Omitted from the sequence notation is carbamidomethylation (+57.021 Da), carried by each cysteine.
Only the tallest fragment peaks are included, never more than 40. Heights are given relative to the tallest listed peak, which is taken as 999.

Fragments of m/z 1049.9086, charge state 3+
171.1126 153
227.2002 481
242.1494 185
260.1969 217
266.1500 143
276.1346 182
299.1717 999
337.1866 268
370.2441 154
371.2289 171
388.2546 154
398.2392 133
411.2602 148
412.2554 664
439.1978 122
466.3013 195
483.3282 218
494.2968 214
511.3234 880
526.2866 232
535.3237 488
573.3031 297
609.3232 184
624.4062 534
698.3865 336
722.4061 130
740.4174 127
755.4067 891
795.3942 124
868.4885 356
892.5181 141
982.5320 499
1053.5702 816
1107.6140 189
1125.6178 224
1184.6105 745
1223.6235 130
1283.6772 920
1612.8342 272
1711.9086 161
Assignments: 171.11 = b2 | 242.15 = int(LQ) | 260.20 = y2 | 276.13 = int(FQ) | 299.17 = b3 | 370.24 = y3-H2O | 371.23 = y3-NH3 | 388.25 = y3 | 411.26 = int(PTLV) | 412.26 = b4 | 439.20 = int(YFQ) | 483.33 = a5 | 494.30 = b5-NH3 | 511.32 = b5 | 526.29 = int(PTLVD) | 535.32 = y4 | 624.41 = b6 | 698.39 = y5 | 755.41 = y6 | 868.49 = y7 | 892.52 = b9-H2O | 982.53 = y8 | 1053.57 = y9 | 1107.61 = b11-H2O | 1125.62 = b11 | 1184.61 = y10 | 1283.68 = y11 | 1612.83 = y14 | 1711.91 = y15
Top hit: GLQLVLGTQSQPTLVDTIVMANLGYFQLK
Conf.: 0.99
Other possibilities: none in contention
Monoisotopic mass: 3146.7050 Da
Precursor mass error: -0.3 ppm
Intensity explained: 84%
Organism: Drosophila melanogaster
Observed mass: 3146.704 Da
Stretches of unproven order: G1-L2, G7-Q11, P12-L14, D16-I18, L28-K29

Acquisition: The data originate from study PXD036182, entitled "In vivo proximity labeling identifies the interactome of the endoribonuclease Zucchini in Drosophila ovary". The sample originates from Drosophila melanogaster. Experimental condition: material: ovary; genotype: transgenic Zucchini-TurboID; treatment: bait: Zucchini-TurboID; extract: streptavidin-enriched biotinylated peptides. Digested with trypsin. These are HCD spectra acquired on Orbitrap Eclipse.